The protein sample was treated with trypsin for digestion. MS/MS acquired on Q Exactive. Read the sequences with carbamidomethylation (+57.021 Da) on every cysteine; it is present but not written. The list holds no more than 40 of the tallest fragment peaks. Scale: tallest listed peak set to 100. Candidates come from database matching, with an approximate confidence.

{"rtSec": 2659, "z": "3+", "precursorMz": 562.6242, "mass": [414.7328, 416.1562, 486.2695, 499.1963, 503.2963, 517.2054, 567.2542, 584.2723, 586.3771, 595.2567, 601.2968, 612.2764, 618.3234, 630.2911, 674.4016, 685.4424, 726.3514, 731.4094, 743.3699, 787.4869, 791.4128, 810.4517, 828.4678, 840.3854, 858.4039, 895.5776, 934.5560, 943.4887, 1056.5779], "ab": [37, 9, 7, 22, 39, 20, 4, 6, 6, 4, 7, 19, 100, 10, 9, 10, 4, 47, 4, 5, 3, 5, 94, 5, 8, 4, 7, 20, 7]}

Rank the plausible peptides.
NWDTILDPLDQSLR
How sure: very strong

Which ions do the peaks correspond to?
414.7328  y7++
416.1562  b3
486.2695  y4-NH3
499.1963  b4-H2O
503.2963  y4
517.2054  b4
601.2968  y5-NH3
612.2764  b5-H2O
618.3234  y5
630.2911  b5
726.3514  b6-NH3
731.4094  y6
743.3699  b6
810.4517  y7-H2O
828.4678  y7
840.3854  b7-H2O
858.4039  b7
943.4887  y8
1056.5779  y9

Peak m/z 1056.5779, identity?
The peak at m/z 1056.5779 belongs to y9, i.e. the last 9 residues (LDPLDQSLR), charge 1+.

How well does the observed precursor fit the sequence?
We calculate m/z 562.6213, so the error is +5.2 ppm.

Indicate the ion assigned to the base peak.
That peak, m/z 618.3234, is y5: the last 5 residues (DQSLR), charge 1+.